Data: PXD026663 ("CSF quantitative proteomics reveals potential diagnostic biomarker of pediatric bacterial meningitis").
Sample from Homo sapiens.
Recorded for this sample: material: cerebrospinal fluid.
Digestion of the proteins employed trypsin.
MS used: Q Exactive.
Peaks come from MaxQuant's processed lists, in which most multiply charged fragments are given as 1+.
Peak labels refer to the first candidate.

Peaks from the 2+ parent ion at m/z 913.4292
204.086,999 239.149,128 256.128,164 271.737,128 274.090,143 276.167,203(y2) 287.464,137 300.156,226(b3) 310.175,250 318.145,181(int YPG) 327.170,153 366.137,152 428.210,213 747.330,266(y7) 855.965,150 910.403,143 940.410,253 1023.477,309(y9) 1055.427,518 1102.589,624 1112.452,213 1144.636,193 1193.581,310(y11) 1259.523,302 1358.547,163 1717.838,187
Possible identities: {"GLEWM[Oxidation]GIIYPGDSDTR": 0.90}
Precursor mass error: +4.7 ppm; Explained intensity: 22%; Cleavages seen: 5 of 15; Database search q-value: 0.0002; From protein: Immunoglobulin heavy variable 5-51 (IGHV5-51, A0A0C4DH38); Location: 63-78; Taxon: Homo sapiens; Measured neutral mass: 1824.844 Da; Order not shown by the fragments: G1-E3, W4-M5, G6-I7, I8-Y9, P10-D14, T15-R16